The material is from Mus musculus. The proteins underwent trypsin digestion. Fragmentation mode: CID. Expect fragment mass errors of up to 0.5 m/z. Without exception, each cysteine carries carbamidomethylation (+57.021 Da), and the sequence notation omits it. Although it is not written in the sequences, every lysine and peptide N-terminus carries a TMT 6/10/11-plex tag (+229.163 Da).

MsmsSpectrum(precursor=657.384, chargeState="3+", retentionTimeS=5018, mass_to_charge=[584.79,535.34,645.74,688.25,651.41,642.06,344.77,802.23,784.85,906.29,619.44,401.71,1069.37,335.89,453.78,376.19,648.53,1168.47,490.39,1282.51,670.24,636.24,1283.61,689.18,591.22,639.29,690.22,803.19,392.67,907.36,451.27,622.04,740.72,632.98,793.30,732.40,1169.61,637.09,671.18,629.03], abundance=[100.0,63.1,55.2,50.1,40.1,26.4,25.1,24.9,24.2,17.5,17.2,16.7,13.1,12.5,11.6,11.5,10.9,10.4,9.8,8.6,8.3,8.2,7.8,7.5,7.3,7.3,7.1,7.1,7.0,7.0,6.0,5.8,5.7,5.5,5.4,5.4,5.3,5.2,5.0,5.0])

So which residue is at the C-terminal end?
K (lysine).

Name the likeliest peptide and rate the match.
TVLSYLYVNPTNK
ID confidence: confident, 99%

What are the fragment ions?
y1 = 376.19, y3 = 591.22, y4 = 688.25, y4++ = 344.77, y5 = 802.23, y5++ = 401.71, y6++ = 451.27, b5 = 793.30, b6 = 906.29, b6++ = 453.78, b7 = 1069.37, b7++ = 535.34, b8 = 1168.47, b8++ = 584.79, b9 = 1282.51, b9++ = 642.06, b11++ = 740.72, y4-H2O = 670.24, prec-H2O+++ = 651.41, y4 isotope = 689.18, y5 isotope = 803.19, b6 isotope = 907.36, b8 isotope = 1169.61, b9 isotope = 1283.61